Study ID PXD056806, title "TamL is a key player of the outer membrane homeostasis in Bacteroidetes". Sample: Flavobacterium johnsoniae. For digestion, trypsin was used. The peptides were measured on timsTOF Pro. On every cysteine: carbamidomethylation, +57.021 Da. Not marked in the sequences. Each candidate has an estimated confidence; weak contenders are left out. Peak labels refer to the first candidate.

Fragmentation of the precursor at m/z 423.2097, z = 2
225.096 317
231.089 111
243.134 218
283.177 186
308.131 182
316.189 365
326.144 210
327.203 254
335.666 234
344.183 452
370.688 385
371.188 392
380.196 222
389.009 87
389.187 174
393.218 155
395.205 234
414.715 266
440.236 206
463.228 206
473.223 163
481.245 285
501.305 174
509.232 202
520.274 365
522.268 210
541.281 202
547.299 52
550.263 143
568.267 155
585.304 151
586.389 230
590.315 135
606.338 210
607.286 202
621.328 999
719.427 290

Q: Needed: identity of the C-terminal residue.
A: Residue: lysine (K).

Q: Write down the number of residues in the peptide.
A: 7 residues.

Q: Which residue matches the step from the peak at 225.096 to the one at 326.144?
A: Gap: 101.048 | Match: threonine (T) | Residue mass: 101.048

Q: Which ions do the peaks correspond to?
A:
520.27  y4
621.33  y5
225.10  b2
326.14  b3
568.27  b5
389.19  y3-H2O
370.69  y6-H2O^2+
308.13  b3-H2O
550.26  b5-H2O

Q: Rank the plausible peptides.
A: SHTLEMK
Conf.: 90%
Alternative assignments: -

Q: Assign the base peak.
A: m/z 621.328 is labelled y5, which refers to the last 5 residues (TLEMK), charge 1+.